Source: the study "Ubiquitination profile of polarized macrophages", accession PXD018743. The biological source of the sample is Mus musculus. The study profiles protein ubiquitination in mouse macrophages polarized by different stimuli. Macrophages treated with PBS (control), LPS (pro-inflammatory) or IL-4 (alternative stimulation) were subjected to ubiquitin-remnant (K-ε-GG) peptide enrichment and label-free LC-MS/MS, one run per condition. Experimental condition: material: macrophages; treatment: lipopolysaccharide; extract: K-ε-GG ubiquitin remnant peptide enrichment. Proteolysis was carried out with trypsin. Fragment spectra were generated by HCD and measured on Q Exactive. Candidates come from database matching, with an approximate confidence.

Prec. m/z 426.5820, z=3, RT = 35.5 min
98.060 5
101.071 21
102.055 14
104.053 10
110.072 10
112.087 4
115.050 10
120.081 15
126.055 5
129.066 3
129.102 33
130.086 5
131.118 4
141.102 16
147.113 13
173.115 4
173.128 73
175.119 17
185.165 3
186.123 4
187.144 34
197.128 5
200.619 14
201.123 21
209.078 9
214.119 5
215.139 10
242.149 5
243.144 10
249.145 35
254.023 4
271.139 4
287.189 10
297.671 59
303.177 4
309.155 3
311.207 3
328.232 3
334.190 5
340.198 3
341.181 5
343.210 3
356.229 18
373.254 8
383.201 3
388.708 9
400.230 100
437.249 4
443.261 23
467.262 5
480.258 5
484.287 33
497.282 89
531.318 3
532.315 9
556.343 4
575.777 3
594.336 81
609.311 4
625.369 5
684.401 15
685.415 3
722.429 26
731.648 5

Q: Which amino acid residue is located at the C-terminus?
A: Arginine, symbol R.

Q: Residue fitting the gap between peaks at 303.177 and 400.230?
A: That is a gap of 97.053, so it matches proline (P) (residue mass 97.053).

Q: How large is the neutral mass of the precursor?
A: 1276.724 Da, which is the difference m/z − 1.00728 multiplied by 3.

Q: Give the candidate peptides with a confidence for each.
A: {"SIK(gg)LQPPPAGR": "99%"}

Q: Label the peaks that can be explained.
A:
y1	175.119
y3	303.177
y4	400.230
y4++	200.619
y5	497.282
y5++	249.145
y6	594.336
y6++	297.671
b2	201.123
b3	443.261
b4	556.343
b5	684.401
y4-NH3	383.201
y5-NH3	480.258
b5-NH3++	334.190
a2	173.128
int(AG)	129.066
int(LQ)	242.149
int(IK(gg)-CO)	328.232
int(IK(gg))	356.229
int(K(gg)LQ)	484.287
Q immonium	101.071
R-NH3 immonium	112.087

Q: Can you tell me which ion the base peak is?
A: Peak m/z 400.230 -> y4: the last 4 residues (PAGR), charge 1+.

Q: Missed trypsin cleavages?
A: None were missed.

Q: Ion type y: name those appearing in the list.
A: y1, y3, y4, y5 and y6.